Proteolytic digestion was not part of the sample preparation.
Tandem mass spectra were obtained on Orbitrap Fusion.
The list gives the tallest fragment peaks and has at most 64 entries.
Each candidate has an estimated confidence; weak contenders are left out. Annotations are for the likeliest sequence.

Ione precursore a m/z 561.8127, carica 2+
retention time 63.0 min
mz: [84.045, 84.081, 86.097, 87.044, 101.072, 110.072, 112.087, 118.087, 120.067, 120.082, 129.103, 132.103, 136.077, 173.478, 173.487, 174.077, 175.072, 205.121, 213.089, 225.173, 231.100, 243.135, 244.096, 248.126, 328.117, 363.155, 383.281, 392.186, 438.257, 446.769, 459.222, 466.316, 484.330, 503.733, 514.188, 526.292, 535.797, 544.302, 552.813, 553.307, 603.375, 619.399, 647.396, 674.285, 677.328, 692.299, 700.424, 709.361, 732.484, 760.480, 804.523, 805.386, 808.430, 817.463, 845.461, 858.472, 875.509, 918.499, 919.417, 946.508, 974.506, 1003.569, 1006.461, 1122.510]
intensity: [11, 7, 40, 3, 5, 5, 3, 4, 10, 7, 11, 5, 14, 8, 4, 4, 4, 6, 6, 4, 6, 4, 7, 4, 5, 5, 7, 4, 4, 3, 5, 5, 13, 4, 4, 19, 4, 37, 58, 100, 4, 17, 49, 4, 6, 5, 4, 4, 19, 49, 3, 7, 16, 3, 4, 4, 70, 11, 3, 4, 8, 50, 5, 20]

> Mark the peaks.
mz,ion
120.067,y1
248.126,y2
363.155,y3
383.281,b3
484.330,b4
647.396,b5
760.480,b6
875.509,b7
438.257,b7²⁺
1003.569,b8
231.100,y2-NH3
466.316,b4-H2O
619.399,a5
732.484,a6
552.813,p-H2O²⁺
553.307,p-NH3²⁺
244.096,internal DQ
392.186,internal YLD
84.045,immonium Q-NH3
86.097,immonium L/I
101.072,immonium Q
112.087,immonium R-NH3
136.077,immonium Y

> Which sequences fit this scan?
RLITYLDQT - confident, 99%

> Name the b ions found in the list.
b3, b4, b5, b6, b7 and b8.

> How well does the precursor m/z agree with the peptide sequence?
The m/z should be 561.8113 in theory, so the error is +2.5 ppm.